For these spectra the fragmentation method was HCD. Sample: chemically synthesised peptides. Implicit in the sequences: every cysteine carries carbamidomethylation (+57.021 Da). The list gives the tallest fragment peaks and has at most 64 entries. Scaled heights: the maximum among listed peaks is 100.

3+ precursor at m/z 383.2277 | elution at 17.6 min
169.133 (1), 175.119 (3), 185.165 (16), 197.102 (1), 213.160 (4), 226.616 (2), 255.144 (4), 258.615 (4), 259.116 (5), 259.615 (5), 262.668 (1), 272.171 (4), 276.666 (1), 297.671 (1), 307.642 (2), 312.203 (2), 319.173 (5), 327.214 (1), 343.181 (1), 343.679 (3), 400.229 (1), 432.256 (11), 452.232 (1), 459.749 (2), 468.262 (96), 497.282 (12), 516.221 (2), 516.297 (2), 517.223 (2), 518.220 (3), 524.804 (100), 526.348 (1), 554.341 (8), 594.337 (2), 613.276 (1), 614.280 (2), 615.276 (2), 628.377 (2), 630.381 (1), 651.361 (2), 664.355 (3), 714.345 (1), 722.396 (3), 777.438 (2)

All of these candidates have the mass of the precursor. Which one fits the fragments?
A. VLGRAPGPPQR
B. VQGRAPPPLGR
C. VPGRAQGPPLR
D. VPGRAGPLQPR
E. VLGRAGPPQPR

VLGRAGPPQPR, option E. b and y ions matched to peaks: 8 for A, 3 for B, 2 for C, 4 for D and 12 for E.

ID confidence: confident
Fragment matches: 175.119 [y1], 185.165 [a2], 213.160 [b2], 255.144 [y2-NH3], 272.171 [y2], 297.671 [y5²⁺], 327.214 [internal LGR], 400.229 [y3], 459.749 [y9-NH3²⁺], 468.262 [y9²⁺], 497.282 [y4], 524.804 [y10²⁺], 526.348 [a6], 554.341 [b6], 594.337 [y5], 651.361 [y6], 722.396 [y7]